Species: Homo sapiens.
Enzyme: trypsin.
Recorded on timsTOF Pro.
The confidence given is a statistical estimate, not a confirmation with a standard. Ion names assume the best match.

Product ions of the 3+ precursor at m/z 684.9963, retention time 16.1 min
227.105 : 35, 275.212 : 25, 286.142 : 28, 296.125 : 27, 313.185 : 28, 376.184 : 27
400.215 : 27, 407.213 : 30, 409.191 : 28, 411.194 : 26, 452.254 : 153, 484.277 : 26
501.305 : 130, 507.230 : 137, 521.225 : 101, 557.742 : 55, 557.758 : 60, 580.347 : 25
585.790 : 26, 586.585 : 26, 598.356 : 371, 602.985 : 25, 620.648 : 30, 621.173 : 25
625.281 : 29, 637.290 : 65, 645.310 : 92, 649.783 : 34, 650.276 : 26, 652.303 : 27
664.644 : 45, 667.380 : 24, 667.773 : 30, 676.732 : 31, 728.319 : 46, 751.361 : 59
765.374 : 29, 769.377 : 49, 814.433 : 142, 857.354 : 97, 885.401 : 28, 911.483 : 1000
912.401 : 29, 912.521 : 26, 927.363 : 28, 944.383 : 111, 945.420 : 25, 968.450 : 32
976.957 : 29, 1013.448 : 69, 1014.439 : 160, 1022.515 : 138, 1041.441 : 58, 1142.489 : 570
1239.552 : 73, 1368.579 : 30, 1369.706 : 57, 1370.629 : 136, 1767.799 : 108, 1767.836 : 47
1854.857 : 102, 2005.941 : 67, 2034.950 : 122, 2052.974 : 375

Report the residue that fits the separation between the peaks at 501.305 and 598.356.
The separation is 97.051, consistent with proline (P) at residue mass 97.053.

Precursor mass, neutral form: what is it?
Neutral mass: 2051.967 Da; formula: (m/z − 1.00728) × 3.

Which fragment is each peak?
y2 +KK (275.212) | y4 +PE (501.305) | y5 +P (598.356) | y7 +ES (814.433) | y8 +P (911.483) | y15 (1767.836) | y16 +S (1854.857) | b3 +TPS (286.142) | b7 (769.377) | b9 +DE (1013.448) | b9^2 (507.230) | b10 +E (1142.489) | b11 +P (1239.552) | b12 +E (1368.579) | b13^2 +S (728.319) | y4-NH3 (484.277) | y5-H2O (580.347) | y6-H2O (667.380) | y9-H2O (1022.515) | b7-H2O (751.361) | b7-H2O^2 (376.184) | b17-NH3^2 (945.420) | precursor (2052.974) | internal-EP (227.105) | internal-PPEK (452.254) | internal-PESPPE (637.290)

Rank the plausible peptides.
TPSPKEEDEEPESPPEKK
Chance of being right: 0.99

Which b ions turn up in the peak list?
b3, b7, b9, b10, b11, b12 and b13.

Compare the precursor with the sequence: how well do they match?
Using the theoretical m/z of 684.9918, one obtains an error of +6.6 ppm.